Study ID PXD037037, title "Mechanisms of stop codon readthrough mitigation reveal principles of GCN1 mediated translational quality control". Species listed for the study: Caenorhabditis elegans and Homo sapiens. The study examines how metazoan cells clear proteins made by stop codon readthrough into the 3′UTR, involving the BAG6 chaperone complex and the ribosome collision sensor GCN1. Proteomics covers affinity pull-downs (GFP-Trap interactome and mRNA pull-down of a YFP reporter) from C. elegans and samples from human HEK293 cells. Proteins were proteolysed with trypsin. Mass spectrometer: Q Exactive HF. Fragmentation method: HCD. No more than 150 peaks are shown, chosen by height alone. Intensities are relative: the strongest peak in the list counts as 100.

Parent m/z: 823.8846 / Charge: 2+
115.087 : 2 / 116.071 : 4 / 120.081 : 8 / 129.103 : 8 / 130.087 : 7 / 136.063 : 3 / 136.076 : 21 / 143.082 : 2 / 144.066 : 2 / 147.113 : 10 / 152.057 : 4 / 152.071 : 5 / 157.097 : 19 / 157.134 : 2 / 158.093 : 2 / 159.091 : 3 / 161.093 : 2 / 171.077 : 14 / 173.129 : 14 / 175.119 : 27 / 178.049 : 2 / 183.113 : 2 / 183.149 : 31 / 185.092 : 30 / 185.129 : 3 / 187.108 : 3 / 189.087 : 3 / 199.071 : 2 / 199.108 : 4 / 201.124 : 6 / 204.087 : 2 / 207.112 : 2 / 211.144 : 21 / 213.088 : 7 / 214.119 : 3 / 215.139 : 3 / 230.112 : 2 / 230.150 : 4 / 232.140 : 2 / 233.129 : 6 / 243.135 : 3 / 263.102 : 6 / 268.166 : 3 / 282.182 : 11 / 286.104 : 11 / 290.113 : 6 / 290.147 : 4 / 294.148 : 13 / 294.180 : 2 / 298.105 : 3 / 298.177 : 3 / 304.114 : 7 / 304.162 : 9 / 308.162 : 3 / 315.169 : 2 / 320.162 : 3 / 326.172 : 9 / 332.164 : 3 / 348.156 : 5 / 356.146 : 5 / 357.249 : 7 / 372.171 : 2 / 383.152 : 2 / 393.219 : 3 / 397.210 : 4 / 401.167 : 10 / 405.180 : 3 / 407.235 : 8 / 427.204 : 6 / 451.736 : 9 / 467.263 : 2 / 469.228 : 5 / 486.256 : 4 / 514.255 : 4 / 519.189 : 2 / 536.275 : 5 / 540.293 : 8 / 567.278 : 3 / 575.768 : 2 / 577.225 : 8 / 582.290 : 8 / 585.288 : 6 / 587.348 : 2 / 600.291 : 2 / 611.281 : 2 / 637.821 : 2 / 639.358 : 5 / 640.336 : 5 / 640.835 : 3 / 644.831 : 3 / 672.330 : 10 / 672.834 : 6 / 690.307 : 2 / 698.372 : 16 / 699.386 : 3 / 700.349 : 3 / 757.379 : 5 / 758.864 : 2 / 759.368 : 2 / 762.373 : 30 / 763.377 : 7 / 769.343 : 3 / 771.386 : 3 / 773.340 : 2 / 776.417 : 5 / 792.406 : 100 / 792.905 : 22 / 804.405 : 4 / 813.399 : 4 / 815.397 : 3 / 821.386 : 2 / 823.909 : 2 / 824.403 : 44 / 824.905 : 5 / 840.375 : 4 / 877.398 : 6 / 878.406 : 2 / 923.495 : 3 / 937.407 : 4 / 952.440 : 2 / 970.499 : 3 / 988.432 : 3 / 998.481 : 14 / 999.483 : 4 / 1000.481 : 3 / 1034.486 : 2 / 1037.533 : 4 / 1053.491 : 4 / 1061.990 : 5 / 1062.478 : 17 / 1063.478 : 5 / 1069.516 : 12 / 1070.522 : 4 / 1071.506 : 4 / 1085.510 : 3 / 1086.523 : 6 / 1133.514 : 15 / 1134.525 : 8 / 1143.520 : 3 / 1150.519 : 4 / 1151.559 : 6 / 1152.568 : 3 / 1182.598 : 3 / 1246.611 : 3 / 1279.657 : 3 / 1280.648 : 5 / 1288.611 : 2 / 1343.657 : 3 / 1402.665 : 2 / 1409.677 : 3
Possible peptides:
1) STDPLAGQDPEELM[Oxidation]K - near certain
Chemical formula: C68H111N17O28S
Calculated mass: 1645.7505 Da
Precursor error: +2.5 ppm
Share of listed intensity explained: 34%
Species: Caenorhabditis elegans
Measured neutral mass: 1645.755 Da
Identified fragments:
- 762.37: y_6
- 1062.48: y_9
- 698.37: y_6-64
- 1133.51: y_10
- 171.08: b_2-18
- 998.48: y_9-64
- 294.15: y_2
- 1069.52: y_10-64
- 282.18: internal-PLA
- 286.10: b_3-18
- 672.33: y_12^2+
- 401.17: b_4
- 147.11: y_1
- 326.17: internal-DPL
- 582.29: internal-PLAGQD
- 129.10: y_1-18
- 407.24: y_3
- 1134.53: y_10 isotope
- 304.11: b_3
- 130.09: y_1-17
- 763.38: y_6 isotope
- 585.29: b_6
- 672.83: y_12^2+ isotope
- 877.40: y_7
- 1063.48: y_9 isotope
- 536.28: y_4
- 469.23: internal-PEEL
- 356.15: internal-PEE
- 999.48: y_9-64 isotope
- 486.26: a_5
- 397.21: internal-DPLA
- 1070.52: y_10-64 isotope
- 230.15: y_2-64
- 514.26: b_5
- 813.40: y_7-64
- 1000.48: y_9-64 2nd isotope
- 1279.66: y_12-64
- 1343.66: y_12
- 988.43: y_8-17
- 1182.60: y_11-64
- 567.28: b_6-18
- 189.09: b_2
- 383.15: b_4-18
- 878.41: y_7 isotope
- 467.26: internal-PLAGQ
- 161.09: a_2